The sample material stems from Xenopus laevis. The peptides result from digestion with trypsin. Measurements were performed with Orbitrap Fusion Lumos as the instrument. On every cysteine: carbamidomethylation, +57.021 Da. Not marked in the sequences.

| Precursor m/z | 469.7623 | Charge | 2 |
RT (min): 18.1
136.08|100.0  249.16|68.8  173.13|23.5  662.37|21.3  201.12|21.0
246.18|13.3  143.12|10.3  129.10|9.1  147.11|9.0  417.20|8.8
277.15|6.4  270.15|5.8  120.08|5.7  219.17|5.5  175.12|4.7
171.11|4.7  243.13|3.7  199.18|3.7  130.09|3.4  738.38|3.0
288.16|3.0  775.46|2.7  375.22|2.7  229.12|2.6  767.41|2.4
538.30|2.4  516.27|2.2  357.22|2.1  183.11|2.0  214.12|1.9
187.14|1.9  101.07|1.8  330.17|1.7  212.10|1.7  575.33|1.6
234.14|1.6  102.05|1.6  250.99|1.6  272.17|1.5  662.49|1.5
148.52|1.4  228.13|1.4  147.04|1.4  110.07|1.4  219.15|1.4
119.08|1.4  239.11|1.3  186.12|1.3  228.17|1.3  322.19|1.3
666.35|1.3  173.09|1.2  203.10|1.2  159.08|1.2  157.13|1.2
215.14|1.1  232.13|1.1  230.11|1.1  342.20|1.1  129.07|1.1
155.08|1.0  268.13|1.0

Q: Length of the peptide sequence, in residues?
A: A total of 8 residues.

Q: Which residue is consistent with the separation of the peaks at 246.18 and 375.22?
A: Peak-to-peak difference 129.04; matches glutamate (E), residue mass 129.04.

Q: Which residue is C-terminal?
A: Lysine, symbol K.

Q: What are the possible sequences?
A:
* YISSLEVK: 0.99

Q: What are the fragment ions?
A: {"immonium E": 102.05, "y1-H2O": 129.10, "y1-NH3": 130.09, "immonium Y": 136.08, "y1": 147.11, "internal-IS-CO": 173.13, "internal-IS-H2O": 183.11, "internal-IS": 201.12, "internal-LE-CO": 215.14, "internal-EV": 229.12, "internal-LE": 243.13, "y2": 246.18, "a2": 249.16, "internal-ISS-H2O": 270.15, "b2": 277.15, "internal-ISS": 288.16, "internal-LEV": 342.20, "y3-H2O": 357.22, "y3": 375.22, "internal-SSLE": 417.20, "y6": 662.37, "y7": 775.46}

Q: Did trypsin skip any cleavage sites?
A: No missed sites.

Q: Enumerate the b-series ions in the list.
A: b2.

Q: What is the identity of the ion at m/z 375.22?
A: For m/z 375.22, the assignment is y3: the last 3 residues (EVK), charge 1+.

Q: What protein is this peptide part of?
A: Anillin (LOC108714167, A0A8J1MYX5), residues 290 to 297 (not unique: other genes encoding it, 1).